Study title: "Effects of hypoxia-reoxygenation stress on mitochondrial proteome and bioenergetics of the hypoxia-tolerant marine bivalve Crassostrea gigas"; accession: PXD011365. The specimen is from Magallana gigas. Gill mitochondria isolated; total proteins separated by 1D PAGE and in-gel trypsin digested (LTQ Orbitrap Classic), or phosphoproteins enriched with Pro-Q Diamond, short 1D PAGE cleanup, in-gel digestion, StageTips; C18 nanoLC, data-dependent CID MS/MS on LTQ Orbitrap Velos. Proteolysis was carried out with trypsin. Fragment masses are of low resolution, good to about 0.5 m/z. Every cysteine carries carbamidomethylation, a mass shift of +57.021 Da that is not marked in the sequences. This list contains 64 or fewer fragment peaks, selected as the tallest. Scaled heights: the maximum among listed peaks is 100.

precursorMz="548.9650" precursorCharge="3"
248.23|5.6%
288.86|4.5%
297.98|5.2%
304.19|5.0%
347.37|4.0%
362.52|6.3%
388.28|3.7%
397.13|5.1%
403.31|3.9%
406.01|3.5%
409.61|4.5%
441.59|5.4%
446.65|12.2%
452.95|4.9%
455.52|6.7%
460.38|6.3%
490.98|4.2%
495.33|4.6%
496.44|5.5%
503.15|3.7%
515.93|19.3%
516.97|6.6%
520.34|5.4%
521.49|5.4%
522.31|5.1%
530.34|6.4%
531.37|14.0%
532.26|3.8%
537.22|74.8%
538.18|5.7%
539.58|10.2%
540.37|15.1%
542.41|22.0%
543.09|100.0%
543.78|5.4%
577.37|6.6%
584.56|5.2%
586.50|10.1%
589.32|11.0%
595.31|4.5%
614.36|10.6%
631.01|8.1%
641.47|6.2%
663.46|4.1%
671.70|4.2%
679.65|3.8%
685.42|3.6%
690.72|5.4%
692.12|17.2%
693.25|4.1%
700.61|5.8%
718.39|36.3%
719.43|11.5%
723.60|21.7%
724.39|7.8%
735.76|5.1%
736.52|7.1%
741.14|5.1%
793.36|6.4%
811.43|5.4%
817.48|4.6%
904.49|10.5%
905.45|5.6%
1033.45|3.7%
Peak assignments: y2 = 248.23, y3 = 347.37, y4 = 460.38, y5 = 589.32, y6 = 718.39, y7 = 817.48, y8 = 904.49, y8++ = 452.95, y9 = 1033.45, y11++ = 631.01, y13++ = 723.60, b6-NH3 = 595.31, precursor-H2O+++ = 543.09, y6 iso1 = 719.43, y8 iso1 = 905.45
Candidate: QAGQKVESVEELVTK (confidence 99%)
Modified residues: none
Elemental formula: C70H121N19O26
Monoisotopic mass: 1643.8730 Da
Precursor error: +0.1 ppm
Share of listed intensity explained: 37%
Bonds covered: 10 of 14
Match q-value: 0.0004
Precursor neutral mass: 1643.873 Da
Order not fixed by the main ion series: Q1-A2, G3-Q4, K5-V6, T14-K15